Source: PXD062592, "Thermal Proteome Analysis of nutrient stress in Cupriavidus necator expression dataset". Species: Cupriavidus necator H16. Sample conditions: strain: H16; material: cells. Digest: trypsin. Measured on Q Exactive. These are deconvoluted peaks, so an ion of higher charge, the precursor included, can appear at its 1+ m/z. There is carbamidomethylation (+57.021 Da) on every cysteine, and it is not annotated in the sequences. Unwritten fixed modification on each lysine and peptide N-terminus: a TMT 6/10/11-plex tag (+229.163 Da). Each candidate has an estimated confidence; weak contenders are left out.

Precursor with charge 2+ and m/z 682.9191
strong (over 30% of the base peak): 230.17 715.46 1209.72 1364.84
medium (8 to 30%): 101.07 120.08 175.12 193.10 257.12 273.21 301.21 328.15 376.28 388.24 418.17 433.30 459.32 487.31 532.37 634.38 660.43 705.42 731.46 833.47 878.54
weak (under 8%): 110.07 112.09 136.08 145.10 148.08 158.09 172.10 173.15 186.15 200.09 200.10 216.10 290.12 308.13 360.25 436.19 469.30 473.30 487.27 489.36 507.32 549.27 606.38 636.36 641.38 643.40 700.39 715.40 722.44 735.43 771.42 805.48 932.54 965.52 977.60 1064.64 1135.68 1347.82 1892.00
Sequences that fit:
1) ASVFAQVGK [confident]
Formula: C57[13C]8H107N13[15N]2O16 | Calculated monoisotopic mass: 1363.8229 Da | Precursor mass error: +0.5 ppm | Share of listed intensity explained: 61% | Backbone bonds with an ion: 8 of 8 | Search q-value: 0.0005 | Protein's organism: Cupriavidus necator | Precursor neutral mass: 1363.824 Da | Residues the ladder does not order: none
Annotated peaks:
m/z 376.28: y1
m/z 433.30: y2
m/z 532.37: y3
m/z 660.43: y4
m/z 731.46: y5
m/z 878.54: y6
m/z 977.60: y7
m/z 1064.64: y8
m/z 301.21: b1
m/z 388.24: b2
m/z 487.31: b3
m/z 634.38: b4
m/z 705.42: b5
m/z 833.47: b6
m/z 932.54: b7
m/z 643.40: y4-NH3
m/z 469.30: b3-H2O
m/z 273.21: a1
m/z 360.25: a2
m/z 459.32: a3
m/z 606.38: a4
m/z 805.48: a6
m/z 1364.84: precursor
m/z 101.07: imm Q
m/z 120.08: imm F
m/z 230.17: tag ion